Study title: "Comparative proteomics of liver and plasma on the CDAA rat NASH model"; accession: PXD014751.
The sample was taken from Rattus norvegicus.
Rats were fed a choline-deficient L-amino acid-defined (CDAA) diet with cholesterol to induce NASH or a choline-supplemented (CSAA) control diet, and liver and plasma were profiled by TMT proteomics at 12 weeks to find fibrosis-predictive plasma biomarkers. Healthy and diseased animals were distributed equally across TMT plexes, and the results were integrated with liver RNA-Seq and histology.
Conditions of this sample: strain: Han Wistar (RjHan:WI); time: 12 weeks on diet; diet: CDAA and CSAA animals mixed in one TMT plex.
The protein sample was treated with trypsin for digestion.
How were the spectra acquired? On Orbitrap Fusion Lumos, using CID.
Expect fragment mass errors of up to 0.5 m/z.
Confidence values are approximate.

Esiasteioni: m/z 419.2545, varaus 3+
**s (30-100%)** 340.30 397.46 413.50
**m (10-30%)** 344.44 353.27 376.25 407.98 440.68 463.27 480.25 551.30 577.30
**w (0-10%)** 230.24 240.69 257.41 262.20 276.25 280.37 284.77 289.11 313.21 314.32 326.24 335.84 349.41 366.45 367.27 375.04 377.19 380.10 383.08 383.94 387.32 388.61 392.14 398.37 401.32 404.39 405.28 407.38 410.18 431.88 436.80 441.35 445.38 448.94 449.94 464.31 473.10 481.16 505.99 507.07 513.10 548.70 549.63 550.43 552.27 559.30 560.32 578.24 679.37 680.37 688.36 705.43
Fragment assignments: y1 (376.25), y2 (463.27), y3 (577.30), y4^2 (353.27), b1 (367.27), b2 (480.25), b3 (551.30), b3^2 (276.25), b4 (679.37), b4^2 (340.30), b5^2 (397.46), b6^2 (440.68), y3-17 (560.32), parent-18^3 (413.50), y1+i (377.19), y2+i (464.31), b2+i (481.16), b3+i (552.27), y3+i (578.24), b4+i (680.37)
Best candidate: [TMT6plex]-HLAQNSK[TMT6plex]
Conf.: high, 99%
Modified residues: a TMT 6/10/11-plex tag on the N-terminus and a TMT 6/10/11-plex tag on K7; Calculated mass: 1254.7450 Da; Precursor error: -2.7 ppm; Intensity explained: 64%; Bond coverage: 6 of 6; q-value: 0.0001; From protein: Pipecolic acid and sarcosine oxidase (Pipox, F7EUG0); Protein positions: 55-61; Precursor neutral mass: 1254.742 Da